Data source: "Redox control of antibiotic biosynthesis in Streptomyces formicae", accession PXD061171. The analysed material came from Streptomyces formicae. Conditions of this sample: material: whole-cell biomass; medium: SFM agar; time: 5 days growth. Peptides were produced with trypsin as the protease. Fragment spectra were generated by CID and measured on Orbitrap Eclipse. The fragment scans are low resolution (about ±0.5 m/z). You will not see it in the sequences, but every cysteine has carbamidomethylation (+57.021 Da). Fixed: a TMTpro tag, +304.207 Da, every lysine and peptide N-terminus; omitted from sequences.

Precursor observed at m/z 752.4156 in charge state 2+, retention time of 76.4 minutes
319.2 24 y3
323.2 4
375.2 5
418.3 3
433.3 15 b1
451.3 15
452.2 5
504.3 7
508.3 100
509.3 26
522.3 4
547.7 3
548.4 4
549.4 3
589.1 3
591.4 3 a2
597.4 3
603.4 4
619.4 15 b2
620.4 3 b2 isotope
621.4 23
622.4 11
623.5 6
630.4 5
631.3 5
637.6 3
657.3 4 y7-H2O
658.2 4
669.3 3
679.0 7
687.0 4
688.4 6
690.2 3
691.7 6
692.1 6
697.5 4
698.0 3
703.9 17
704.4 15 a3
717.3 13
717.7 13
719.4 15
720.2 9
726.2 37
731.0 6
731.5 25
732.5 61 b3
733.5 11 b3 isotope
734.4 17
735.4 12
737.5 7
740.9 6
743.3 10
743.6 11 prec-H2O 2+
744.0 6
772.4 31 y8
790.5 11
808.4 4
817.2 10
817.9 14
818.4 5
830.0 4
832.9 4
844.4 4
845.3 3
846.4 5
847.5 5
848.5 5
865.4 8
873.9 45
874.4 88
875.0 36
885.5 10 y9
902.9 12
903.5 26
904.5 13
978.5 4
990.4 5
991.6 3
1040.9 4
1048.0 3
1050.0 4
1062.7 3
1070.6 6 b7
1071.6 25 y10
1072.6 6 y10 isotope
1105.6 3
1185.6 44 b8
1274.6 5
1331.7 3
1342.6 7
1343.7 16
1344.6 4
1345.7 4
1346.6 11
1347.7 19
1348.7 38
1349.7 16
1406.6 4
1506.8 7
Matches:
- QWLPGLADGSR - very strong
Modified residues: only the fixed ones
Monoisotopic mass: 1502.8166 Da
Matched intensity: 23%
Bonds covered: 5 of 10
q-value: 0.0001
Organism: Streptomyces formicae
Residues the ladder does not order: P4-A7, G9-R11